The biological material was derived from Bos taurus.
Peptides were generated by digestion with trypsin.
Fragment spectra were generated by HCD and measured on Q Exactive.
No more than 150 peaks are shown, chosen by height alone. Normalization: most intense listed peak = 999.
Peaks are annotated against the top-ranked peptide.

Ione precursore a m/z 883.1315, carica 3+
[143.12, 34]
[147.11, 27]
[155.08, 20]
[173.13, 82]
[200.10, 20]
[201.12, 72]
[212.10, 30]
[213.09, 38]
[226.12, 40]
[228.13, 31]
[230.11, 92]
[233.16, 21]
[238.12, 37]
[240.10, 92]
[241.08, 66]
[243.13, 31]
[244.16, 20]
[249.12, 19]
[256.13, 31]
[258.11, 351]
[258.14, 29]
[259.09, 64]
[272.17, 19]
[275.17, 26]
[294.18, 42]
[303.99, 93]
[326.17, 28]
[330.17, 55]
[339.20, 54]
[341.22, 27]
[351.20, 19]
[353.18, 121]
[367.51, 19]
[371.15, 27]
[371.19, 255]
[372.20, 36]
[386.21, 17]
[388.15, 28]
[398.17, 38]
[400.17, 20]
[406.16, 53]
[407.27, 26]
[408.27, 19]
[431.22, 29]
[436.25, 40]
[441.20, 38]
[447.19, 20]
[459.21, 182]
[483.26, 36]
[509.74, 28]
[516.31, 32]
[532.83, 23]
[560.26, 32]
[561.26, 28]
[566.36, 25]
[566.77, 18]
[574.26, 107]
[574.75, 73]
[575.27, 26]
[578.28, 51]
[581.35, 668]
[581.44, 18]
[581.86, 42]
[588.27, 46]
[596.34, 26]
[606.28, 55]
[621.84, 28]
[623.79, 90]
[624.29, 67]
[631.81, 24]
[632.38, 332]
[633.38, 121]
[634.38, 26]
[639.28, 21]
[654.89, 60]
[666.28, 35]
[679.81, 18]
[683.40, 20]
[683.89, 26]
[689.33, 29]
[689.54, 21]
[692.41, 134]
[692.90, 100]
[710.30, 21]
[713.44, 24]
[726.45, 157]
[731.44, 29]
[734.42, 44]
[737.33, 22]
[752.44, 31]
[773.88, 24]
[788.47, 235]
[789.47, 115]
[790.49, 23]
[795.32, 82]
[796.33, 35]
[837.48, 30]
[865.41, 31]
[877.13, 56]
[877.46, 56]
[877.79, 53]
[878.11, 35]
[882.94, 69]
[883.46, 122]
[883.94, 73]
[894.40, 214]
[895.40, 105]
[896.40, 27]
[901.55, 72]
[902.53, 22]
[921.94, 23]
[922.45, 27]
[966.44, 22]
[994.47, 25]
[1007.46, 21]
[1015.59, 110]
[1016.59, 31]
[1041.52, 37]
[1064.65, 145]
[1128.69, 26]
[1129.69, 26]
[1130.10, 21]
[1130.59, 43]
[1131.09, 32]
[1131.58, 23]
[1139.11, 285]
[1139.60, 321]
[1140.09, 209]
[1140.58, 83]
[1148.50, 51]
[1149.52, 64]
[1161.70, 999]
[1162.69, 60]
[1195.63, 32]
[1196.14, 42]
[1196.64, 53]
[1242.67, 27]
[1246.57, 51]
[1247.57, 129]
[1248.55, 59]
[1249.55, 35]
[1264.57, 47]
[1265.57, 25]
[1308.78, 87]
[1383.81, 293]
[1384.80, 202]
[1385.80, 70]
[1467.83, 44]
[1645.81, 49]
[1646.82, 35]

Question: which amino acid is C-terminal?
Lysine, K.

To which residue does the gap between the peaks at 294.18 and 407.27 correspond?
The residue matching the gap of 113.09 is leucine or isoleucine (L/I), residue mass 113.08.

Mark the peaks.
147.11 = y1, 155.08 = int(PG), 226.12 = int(PQ), 228.13 = int(LN), 230.11 = a2, 238.12 = int(PSA-H2O), 240.10 = b2-H2O, 241.08 = b2-NH3, 243.13 = int(EI), 256.13 = int(PSA), 258.11 = b2, 294.18 = y2, 326.17 = int(EVP), 339.20 = int(PQI), 341.22 = int(LNI), 353.18 = b3-H2O, 371.19 = b3, 372.20 = b3 isotope, 407.27 = y3, 483.26 = int(PGTLN), 509.74 = b10-H2O++, 574.26 = b11-H2O++, 574.75 = b11-H2O++ isotope, 596.34 = int(PGTLNI), 623.79 = b12-H2O++, 624.29 = b12-H2O++ isotope, 632.38 = y5, 633.38 = y5 isotope, 634.38 = y5 2nd isotope, 683.40 = y13-H2O++, 683.89 = y13-NH3++, 692.41 = y13++, 692.90 = y13++ isotope, 731.44 = y6, 788.47 = y7, 789.47 = y7 isotope, 865.41 = b17-NH3++, 877.13 = precursor-H2O+++, 877.46 = precursor-H2O+++ isotope, 877.79 = precursor-H2O+++ 2nd isotope, 901.55 = y8, 921.94 = b18-NH3++, 1015.59 = y9, 1016.59 = y9 isotope, 1128.69 = y10, 1129.69 = y10 isotope, 1130.10 = y22-H2O++, 1130.59 = y22-NH3++, 1131.09 = y22-NH3++ isotope, 1131.58 = y22-NH3++ 2nd isotope, 1139.11 = y22++, 1139.60 = y22++ isotope, 1140.09 = y22++ 2nd isotope, 1148.50 = b11-NH3, 1195.63 = y23++, 1196.14 = y23++ isotope, 1196.64 = y23++ 2nd isotope, 1246.57 = b12-H2O, 1247.57 = b12-NH3, 1264.57 = b12, 1265.57 = b12 isotope, 1383.81 = y13, 1384.80 = y13 isotope, 1385.80 = y13 2nd isotope

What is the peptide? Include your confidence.
QEIPSAGESHEVPGTLNIGVPQIFK
ID confidence: confident, 99%
Probably co-isolated: SIEEFPPLQPILQQK, 2+, precursor 883.99. Ions: 201.12 = b2, 275.17 = y2, 330.17 = b3, 459.21 = b4, 516.31 = y4, 606.28 = b5, 726.45 = y6, 1064.65 = y9, 1161.70 = y10